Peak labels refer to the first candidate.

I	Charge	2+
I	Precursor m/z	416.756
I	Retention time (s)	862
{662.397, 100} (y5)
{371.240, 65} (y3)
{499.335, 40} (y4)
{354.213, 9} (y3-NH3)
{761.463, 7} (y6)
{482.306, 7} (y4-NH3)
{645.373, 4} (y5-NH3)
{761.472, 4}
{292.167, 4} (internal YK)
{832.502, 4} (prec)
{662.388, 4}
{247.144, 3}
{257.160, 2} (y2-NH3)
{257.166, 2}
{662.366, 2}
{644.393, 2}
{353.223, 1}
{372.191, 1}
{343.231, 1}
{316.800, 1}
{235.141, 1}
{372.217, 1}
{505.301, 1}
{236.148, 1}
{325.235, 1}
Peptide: AVYKPVR (prob. 0.99)
Mods: none
Calculated monoisotopic mass: 831.4967 Da
Cleavages seen: 4 of 6
Protein's organism: Caulobacter vibrioides
Observed mass: 831.497 Da
Residues whose order the peaks leave open: P5-R7

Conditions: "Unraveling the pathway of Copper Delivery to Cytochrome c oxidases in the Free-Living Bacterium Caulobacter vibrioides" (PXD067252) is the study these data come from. Species: Caulobacter vibrioides NA1000. Sample conditions: strain: NA1000; material: whole cells. The digesting enzyme was trypsin. MS/MS acquired on timsTOF Pro.